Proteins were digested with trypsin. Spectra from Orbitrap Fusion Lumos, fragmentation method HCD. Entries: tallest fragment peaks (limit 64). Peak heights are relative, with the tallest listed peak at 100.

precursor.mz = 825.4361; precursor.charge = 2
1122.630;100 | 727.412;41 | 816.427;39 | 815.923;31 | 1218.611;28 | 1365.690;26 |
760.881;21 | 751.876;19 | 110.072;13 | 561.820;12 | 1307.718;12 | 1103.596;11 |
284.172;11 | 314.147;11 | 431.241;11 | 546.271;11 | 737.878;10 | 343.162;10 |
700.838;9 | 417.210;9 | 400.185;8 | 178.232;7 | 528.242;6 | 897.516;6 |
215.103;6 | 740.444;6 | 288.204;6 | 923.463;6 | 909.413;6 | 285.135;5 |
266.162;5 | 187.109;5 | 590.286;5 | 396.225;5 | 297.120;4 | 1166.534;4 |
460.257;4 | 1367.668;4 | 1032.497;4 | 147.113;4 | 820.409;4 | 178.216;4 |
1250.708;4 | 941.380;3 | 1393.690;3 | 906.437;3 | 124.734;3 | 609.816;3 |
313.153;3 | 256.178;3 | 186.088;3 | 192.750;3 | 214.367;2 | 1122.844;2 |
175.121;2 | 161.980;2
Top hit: DVQGQPQAVPVAGDLR
ID confidence: 99%
Theoretical neutral mass: 1648.8533 Da
Precursor error: +2.6 ppm
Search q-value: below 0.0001
Order taken from the database: D1-V2, P6-Q7, A8-V9, P10-A12, G13-D14
Matched peaks: y1 = 175.121; y2 = 288.204; y4 = 460.257; y7 = 727.412; y9 = 897.516; y11 = 1122.630; y11++ = 561.820; y13 = 1307.718; b2 = 215.103; b3 = 343.162; b4 = 400.185; b5 = 528.242; b9 = 923.463; b9-NH3 = 906.437; a2 = 187.109; precursor-H2O++ = 816.427; int QG = 186.088; int QGQ = 314.147; int PQAV = 396.225